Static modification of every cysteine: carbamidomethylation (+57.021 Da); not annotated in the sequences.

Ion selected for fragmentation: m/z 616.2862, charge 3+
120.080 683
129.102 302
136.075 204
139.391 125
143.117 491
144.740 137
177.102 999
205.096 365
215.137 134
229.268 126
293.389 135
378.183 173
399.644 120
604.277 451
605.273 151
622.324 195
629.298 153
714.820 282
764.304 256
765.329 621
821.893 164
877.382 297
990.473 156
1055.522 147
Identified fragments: 378.183 y3+ +CAK | 604.277 y5+ +PE | 764.304 y6+ +C | 877.382 y7+ +L | 990.473 y8+ +I | 714.820 y12++ | 765.329 y13++ +T | 821.893 y14++ +I | 205.096 b2+ +GF | 129.102 y1-H2O+ | 177.102 a2+ | 215.137 internal IT | 120.080 F immonium
Candidates:
* GFITDGHEILCPECAK (prob. 99%)
Theoretical neutral mass: 1845.8390 Da; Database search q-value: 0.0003; Precursor neutral mass: 1845.837 Da; Order taken from the database: G1-F2, D5-E8, P12-E13, C14-K16

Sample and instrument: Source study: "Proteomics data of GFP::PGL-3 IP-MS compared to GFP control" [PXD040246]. The origin of the sample is Caenorhabditis elegans. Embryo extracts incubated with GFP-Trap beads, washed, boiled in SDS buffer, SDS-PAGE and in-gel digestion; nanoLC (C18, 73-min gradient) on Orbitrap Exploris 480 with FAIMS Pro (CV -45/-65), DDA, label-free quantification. Conditions of this sample: material: embryos; treatment: heat stress (26 °C); extract: GFP-Trap immunoprecipitation. Protein digestion was performed with trypsin. Instrument: Orbitrap Exploris 480, HCD.